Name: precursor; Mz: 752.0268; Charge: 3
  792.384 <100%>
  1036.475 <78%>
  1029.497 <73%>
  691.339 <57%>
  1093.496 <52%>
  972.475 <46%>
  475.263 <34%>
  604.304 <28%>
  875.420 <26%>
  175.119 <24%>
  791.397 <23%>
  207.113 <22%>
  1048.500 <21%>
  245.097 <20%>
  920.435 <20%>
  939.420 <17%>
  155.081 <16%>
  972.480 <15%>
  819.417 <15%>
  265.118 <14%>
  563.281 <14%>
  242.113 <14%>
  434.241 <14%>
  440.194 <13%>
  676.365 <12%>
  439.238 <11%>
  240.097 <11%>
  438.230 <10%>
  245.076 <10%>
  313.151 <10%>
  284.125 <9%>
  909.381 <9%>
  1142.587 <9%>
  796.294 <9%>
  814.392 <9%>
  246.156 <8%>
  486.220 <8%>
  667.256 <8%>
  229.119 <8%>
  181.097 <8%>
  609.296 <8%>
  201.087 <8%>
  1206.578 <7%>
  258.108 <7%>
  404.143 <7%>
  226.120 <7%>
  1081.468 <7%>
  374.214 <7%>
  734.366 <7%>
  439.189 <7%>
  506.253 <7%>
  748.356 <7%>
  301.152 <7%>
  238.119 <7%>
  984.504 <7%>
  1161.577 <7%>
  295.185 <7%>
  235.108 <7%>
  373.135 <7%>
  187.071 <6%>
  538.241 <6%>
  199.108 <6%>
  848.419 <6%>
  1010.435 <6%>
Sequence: AYKAELDEQLGPM(+15.99)TSETQAR, probability 0.99
PTMs: oxidation on M13 | Formula: C94H152N26O36S | Backbone bonds with an ion: 17 of 19 | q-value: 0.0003
Annotation:
  792.384 <100%> = y7
  1036.475 <78%> = y9
  1029.497 <73%> = y10-64
  691.339 <57%> = y6
  1093.496 <52%> = y10
  972.475 <46%> = y9-64
  475.263 <34%> = y4
  604.304 <28%> = y5
  875.420 <26%> = y8-64
  175.119 <24%> = y1
  791.397 <23%> = b7
  207.113 <22%> = a2
  1048.500 <21%> = b9
  245.097 <20%> = internal PM(+15.99)
  920.435 <20%> = b8
  939.420 <17%> = y8
  155.081 <16%> = internal GP
  972.480 <15%> = none
  819.417 <15%> = none
  265.118 <14%> = none
  563.281 <14%> = b5
  242.113 <14%> = none
  434.241 <14%> = b4
  440.194 <13%> = none
  676.365 <12%> = b6
  439.238 <11%> = none
  240.097 <11%> = internal EQ-18
  438.230 <10%> = none
  245.076 <10%> = internal DE
  313.151 <10%> = none
  284.125 <9%> = none
  909.381 <9%> = none
  1142.587 <9%> = y11-64
  796.294 <9%> = none
  814.392 <9%> = none
  246.156 <8%> = y2
  486.220 <8%> = internal LDEQ
  667.256 <8%> = none
  229.119 <8%> = internal LD
  181.097 <8%> = none
  609.296 <8%> = none
  201.087 <8%> = internal AE
  1206.578 <7%> = y11
  258.108 <7%> = internal EQ
  404.143 <7%> = none
  226.120 <7%> = none
  1081.468 <7%> = none
  374.214 <7%> = y3
  734.366 <7%> = none
  439.189 <7%> = none
  506.253 <7%> = none
  748.356 <7%> = none
  301.152 <7%> = internal TQA
  238.119 <7%> = none
  984.504 <7%> = none
  1161.577 <7%> = b10
  295.185 <7%> = none
  235.108 <7%> = b2
  373.135 <7%> = internal DEQ
  187.071 <6%> = none
  538.241 <6%> = y10-18^2+
  199.108 <6%> = none
  848.419 <6%> = none
  1010.435 <6%> = none

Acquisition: The sample was prepared from Canis lupus familiaris. Sample conditions: strain: adipose-derived mesenchymal stem cells; material: secretome (conditioned culture medium); health: healthy donor; medium: serum-free DMEM low glucose, 48 h; extract: TCA/deoxycholate protein precipitation, trypsin digest. The proteins were cleaved with trypsin. The mass spectrometer was Q Exactive Plus.